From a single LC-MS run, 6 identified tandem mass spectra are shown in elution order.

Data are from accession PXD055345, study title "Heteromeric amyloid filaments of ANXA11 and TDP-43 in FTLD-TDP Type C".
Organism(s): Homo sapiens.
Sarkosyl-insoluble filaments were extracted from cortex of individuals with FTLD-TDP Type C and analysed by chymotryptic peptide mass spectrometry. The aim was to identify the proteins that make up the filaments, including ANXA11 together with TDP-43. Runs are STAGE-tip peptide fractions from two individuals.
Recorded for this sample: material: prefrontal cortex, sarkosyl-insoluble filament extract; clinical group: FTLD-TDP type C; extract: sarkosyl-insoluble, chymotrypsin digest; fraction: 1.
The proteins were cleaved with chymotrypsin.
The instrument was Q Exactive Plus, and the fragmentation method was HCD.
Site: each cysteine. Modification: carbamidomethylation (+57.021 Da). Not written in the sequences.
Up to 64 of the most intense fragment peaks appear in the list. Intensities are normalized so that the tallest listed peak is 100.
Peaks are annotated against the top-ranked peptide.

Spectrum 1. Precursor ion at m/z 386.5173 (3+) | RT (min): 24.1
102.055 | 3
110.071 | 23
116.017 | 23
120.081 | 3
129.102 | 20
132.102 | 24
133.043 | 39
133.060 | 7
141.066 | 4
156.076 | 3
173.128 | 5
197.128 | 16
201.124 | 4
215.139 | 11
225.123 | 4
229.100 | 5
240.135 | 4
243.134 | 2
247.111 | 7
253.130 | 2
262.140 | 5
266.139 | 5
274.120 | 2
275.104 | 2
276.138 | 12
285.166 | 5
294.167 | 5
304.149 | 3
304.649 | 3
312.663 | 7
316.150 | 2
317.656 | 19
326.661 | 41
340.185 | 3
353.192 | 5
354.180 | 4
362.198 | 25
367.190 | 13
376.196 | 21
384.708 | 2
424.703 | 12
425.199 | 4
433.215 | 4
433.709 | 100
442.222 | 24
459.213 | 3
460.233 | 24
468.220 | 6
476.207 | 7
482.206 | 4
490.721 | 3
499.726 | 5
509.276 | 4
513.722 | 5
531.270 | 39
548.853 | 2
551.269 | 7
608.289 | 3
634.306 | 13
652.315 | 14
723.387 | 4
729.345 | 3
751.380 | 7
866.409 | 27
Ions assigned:
y1: 132.102
b2: 294.167
b4: 551.269
b4++: 276.138
b5: 652.315
b5++: 326.661
b6: 751.380
b6++: 376.196
b7: 866.409
b7++: 433.709
b8++: 513.722
y2-H2O: 274.120
b5-H2O: 634.306
b5-H2O++: 317.656
b6-H2O++: 367.190
b7-H2O++: 424.703
b7-NH3++: 425.199
a6: 723.387
TV-CO internal: 173.128
TV internal: 201.124
RQ internal: 285.166
TVD internal: 316.150
imm. E: 102.055
imm. H: 110.071
imm. C(cam): 133.043
Match: HRQETVDCL (prob. 0.99)
Mass error: +0.5 ppm
Order not shown by the fragments: H1-R2, Q3-E4

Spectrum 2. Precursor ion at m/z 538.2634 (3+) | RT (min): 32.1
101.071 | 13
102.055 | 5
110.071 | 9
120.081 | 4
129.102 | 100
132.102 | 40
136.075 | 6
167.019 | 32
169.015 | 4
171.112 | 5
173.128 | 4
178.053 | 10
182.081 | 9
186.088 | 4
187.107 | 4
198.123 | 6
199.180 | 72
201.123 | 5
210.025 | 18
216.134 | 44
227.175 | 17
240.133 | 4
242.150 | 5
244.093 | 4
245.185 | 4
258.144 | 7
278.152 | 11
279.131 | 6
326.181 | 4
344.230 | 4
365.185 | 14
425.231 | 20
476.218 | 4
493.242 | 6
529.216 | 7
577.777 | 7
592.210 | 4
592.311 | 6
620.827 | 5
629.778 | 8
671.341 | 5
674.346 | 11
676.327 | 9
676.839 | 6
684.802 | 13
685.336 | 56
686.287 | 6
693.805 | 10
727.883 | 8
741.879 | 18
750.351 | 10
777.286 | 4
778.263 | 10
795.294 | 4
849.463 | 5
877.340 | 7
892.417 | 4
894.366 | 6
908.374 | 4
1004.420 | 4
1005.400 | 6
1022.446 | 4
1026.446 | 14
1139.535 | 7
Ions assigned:
y2: 278.152
y3: 365.185
y4: 493.242
y5: 592.311
y8: 892.417
y11++: 629.778
y12++: 693.805
y13++: 750.351
b2: 227.175
y4-NH3: 476.218
y12-H2O++: 684.802
a2: 199.180
imm. Q: 101.071
imm. H: 110.071
Match: LLQNDHNADVQSKM (prob. 0.99)
Mass error: +0.5 ppm
Organism: Homo sapiens
Order not shown by the fragments: N4-H6, N7-D9, K13-M14

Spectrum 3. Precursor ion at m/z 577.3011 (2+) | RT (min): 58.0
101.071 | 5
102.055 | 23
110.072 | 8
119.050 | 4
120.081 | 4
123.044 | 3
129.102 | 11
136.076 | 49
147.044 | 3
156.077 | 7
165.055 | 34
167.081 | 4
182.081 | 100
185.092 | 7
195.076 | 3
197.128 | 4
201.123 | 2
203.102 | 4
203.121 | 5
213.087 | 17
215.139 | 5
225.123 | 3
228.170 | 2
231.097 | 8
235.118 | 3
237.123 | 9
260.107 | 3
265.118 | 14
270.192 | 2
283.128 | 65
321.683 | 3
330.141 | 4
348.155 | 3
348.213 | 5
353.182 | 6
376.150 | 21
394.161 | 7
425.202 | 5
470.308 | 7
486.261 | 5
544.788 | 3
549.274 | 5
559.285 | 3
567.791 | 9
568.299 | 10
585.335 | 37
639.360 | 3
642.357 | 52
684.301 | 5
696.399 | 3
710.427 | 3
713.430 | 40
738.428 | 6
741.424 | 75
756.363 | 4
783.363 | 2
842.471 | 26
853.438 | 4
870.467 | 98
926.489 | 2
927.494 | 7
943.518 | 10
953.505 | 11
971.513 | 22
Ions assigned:
y1: 182.081
y2: 283.128
b2: 270.192
b4: 470.308
b5: 585.335
b6: 642.357
b6++: 321.683
b7: 741.424
b8: 870.467
b9: 971.513
b9++: 486.261
y2-H2O: 265.118
y3-H2O: 394.161
b8-NH3: 853.438
b9-H2O: 953.505
a7: 713.430
a8: 842.471
a9: 943.518
precursor-H2O++: 567.791
LT-H2O internal: 197.128
TV internal: 201.123
ET-CO internal: 203.102
ET-H2O internal: 213.087
LT internal: 215.139
ET internal: 231.097
imm. E: 102.055
imm. Y: 136.076
Match: RLTVDGVETY selected as M+1 (prob. 0.99)
Organism: Homo sapiens
Order not shown by the fragments: R1-L2, T3-V4

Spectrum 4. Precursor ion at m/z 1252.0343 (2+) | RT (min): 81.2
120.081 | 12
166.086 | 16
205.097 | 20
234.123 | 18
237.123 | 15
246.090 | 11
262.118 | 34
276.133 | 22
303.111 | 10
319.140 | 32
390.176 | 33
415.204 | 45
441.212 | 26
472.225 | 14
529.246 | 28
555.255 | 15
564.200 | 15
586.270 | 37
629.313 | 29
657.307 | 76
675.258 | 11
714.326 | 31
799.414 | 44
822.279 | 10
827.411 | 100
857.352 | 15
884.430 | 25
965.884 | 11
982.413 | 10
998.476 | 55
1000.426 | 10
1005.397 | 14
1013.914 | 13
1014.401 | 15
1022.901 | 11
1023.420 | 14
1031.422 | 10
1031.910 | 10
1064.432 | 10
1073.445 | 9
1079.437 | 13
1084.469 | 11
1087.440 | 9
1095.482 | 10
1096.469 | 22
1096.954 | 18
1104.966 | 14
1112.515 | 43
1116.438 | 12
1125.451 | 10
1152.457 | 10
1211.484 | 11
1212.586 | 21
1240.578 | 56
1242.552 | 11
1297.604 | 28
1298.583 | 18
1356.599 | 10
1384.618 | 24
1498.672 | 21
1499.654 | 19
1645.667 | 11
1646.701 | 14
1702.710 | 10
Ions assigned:
y1: 166.086
y2: 237.123
y4: 441.212
y5: 555.255
y9: 857.352
b4: 415.204
b5: 472.225
b6: 529.246
b7: 586.270
b8: 657.307
b9: 714.326
b10: 827.411
b11: 884.430
b12: 998.476
b13: 1112.515
b14: 1240.578
b15: 1297.604
b16: 1384.618
b17: 1498.672
b19: 1702.710
b23++: 1031.422
b24++: 1104.966
y3-H2O: 276.133
b13-NH3: 1095.482
a8: 629.313
a10: 799.414
a14: 1212.586
FG internal: 205.097
NF-CO internal: 234.123
MN internal: 246.090
NF internal: 262.118
GMN internal: 303.111
NFG internal: 319.140
NFGA internal: 390.176
imm. F: 120.081
Match: GNSRGGGAGLGNNQGSNM[Oxidation]GGGMNFGAF selected as M+1 (prob. 0.95)
Organism: Homo sapiens
Order not shown by the fragments: G1-R4, G20-M22

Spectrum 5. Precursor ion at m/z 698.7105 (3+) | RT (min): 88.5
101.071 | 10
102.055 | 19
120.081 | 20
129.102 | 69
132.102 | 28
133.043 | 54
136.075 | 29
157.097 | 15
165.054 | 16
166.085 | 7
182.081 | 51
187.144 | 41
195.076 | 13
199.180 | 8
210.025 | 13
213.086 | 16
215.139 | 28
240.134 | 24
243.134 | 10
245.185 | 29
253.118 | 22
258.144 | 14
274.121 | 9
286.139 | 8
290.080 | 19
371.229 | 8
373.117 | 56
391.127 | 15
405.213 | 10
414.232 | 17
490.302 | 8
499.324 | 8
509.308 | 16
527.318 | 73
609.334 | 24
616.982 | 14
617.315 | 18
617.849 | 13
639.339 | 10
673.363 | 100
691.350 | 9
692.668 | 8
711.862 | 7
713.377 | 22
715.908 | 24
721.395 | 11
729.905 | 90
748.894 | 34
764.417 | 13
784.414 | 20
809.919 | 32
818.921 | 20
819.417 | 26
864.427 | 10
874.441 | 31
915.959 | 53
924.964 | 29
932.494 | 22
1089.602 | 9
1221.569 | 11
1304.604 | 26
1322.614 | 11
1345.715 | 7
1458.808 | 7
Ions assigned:
y1: 132.102
y2: 245.185
b2: 157.097
b3: 286.139
b4: 414.232
b5: 527.318
b10: 1089.602
b11++: 609.334
b12: 1345.715
b12++: 673.363
b13: 1458.808
b13++: 729.905
b14++: 809.919
b15++: 874.441
b16++: 924.964
b5-H2O: 509.308
b13-NH3++: 721.395
b16-H2O++: 915.959
a2: 129.102
a3: 258.144
a5: 499.324
TI-CO internal: 187.144
TI internal: 215.139
IC internal: 274.121
CE internal: 290.080
EKI internal: 371.229
CET-H2O internal: 373.117
CET internal: 391.127
PQSHIQ internal: 691.350
imm. Q: 101.071
imm. E: 102.055
imm. C(cam): 133.043
Match: GVEKIPQSHIQQICETIL selected as M+1 (prob. 0.99)
Organism: Homo sapiens
Order not shown by the fragments: G1-V2, P6-I10

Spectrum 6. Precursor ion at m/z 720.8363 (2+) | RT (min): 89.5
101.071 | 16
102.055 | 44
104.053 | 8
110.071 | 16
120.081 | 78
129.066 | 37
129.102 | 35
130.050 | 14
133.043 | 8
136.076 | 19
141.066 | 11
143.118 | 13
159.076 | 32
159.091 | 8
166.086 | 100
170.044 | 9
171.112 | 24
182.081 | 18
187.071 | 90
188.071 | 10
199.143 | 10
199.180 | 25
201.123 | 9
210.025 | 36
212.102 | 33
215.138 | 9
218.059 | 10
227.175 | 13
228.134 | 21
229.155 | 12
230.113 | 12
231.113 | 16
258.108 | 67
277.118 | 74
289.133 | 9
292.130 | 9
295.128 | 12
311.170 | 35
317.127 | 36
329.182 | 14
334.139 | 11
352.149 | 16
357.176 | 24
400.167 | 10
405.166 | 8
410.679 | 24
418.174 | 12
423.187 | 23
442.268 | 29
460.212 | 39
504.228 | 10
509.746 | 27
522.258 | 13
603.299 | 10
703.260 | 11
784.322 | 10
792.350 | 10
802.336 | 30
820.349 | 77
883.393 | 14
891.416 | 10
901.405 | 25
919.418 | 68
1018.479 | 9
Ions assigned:
y1: 166.086
y2: 295.128
y3: 352.149
y4: 423.187
y5: 522.258
b2: 218.059
b3: 317.127
b4: 418.174
b8: 820.349
b9: 919.418
b10: 1018.479
y2-H2O: 277.118
y3-H2O: 334.139
b4-H2O: 400.167
b8-H2O: 802.336
b9-H2O: 901.405
a1: 133.043
a3: 289.133
a8: 792.350
a9: 891.416
AG-CO internal: 101.071
AG internal: 129.066
VA-CO internal: 143.118
GE-CO internal: 159.076
VA internal: 171.112
GE internal: 187.071
VV internal: 199.143
VT internal: 201.123
VAG internal: 228.134
AGE internal: 258.108
VAGE internal: 357.176
imm. E: 102.055
imm. F: 120.081
Match: CGVTTSDVVVAGEF (prob. 0.99)
Mass error: -1.5 ppm
Order not shown by the fragments: C1-G2, T5-V8